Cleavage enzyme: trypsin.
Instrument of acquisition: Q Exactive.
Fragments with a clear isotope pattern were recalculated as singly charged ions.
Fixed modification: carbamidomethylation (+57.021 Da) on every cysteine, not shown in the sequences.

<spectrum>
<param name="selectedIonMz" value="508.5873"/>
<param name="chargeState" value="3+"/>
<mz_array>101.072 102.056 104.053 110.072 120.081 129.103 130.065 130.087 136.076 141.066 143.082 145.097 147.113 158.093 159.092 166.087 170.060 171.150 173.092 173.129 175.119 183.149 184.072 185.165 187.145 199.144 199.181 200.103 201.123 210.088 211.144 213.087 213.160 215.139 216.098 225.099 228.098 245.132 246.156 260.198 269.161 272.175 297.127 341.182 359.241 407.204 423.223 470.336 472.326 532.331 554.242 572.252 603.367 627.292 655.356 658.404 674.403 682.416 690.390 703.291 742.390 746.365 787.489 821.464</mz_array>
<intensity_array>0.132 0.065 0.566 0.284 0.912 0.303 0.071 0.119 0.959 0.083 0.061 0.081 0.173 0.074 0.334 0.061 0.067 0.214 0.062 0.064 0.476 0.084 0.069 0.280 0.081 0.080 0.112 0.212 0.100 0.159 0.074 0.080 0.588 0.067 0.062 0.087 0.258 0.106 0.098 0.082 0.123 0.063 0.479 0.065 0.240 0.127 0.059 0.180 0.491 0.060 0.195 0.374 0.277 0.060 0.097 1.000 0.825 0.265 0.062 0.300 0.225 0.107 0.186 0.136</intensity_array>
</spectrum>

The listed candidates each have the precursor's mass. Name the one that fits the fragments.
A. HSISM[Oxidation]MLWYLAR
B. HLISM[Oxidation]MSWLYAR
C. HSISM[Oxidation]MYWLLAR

C
Looking at matched b and y ions, we get 7 for A, 2 for B and 9 for C.

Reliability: very high, 99%
Identified fragments:
175.119,y1
246.156,y2
359.241,y3
472.326,y4
658.404,y5
821.464,y6
225.099,b2
572.252,b5
703.291,b6
158.093,y1-NH3
407.204,b4-H2O
554.242,b5-H2O
173.129,int(SI-CO)
201.123,int(SI)
104.053,immonium M
110.072,immonium H
136.076,immonium Y
159.092,immonium W